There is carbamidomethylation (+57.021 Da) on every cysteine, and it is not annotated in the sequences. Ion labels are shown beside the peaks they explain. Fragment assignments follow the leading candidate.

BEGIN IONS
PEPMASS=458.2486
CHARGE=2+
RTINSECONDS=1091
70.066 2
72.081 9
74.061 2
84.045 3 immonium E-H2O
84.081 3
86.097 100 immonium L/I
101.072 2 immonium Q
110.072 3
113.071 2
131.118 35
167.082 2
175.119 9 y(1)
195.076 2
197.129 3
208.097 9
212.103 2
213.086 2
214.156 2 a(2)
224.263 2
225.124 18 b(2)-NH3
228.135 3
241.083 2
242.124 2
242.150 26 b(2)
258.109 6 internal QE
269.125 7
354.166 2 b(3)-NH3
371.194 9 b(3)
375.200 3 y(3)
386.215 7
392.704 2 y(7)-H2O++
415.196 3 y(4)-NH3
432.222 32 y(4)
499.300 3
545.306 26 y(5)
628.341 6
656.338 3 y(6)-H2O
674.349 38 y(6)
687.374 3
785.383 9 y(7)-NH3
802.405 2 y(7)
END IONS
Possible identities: {"LQELGAT(+27.99)R": "90%"}
Chemical formula: C38H66N12O14 | Calculated monoisotopic mass: 914.4821 Da | Precursor mass error: +0.5 ppm | Explained intensity: 73% | Bonds covered: 6 of 7 | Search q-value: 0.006 | Order not fixed by the main ion series: A6-T7

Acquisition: The proteins had been digested by trypsin. Fragmentation mode: HCD.